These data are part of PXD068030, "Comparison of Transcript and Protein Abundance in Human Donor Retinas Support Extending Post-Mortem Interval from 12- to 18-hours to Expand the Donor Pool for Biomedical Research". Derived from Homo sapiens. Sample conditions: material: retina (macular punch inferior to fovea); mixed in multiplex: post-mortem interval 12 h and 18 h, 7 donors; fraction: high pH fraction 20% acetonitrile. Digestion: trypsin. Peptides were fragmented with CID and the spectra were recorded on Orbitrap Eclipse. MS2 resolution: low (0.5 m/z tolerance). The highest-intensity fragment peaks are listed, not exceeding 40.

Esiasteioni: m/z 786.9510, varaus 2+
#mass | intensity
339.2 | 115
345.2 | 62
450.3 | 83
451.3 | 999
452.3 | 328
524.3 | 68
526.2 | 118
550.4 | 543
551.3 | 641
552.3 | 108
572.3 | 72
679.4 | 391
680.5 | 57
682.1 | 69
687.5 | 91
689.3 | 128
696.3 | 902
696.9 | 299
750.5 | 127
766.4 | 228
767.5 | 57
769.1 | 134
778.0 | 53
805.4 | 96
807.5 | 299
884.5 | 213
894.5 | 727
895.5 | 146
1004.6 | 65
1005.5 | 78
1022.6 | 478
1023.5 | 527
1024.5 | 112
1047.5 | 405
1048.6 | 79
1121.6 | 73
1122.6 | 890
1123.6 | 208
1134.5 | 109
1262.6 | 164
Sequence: [+304.2071]-M[+15.9949]VAGESGLGK[+304.2071] [0.90]; alternatively [+304.2071]-M[+15.9949]VAGSEGLGK[+304.2071] [0.10]
Two adjacent residues could be the other way round.
Modifications: a TMTpro tag on the N-terminus, oxidation on M1 and a TMTpro tag on K10
Theoretical neutral mass: 1571.8838 Da
Intensity explained: 51%
Bond coverage: 5 of 9
Stretches of unproven order: A3-G4, E5-S6, G7-G9
Labelled peaks, taking the likeliest candidate: 451.3 = y(1) +K[+304.2071] | 894.5 = y(6) | 1022.6 = y(8) +AG | 1121.6 = y(9) +V | 551.3 = b(2) +[+304.2071]-M[+15.9949]V | 679.4 = b(4) +AG | 895.5 = b(6) +ES | 1122.6 = b(9) +GLG | 1004.6 = y(8)-H2O | 1005.5 = y(8)-NH3 | 1047.5 = b(8)-H2O | 778.0 = prec-H2O²⁺ | 552.3 = b(2) iso1 | 680.5 = b(4) iso1 | 1123.6 = b(9) iso1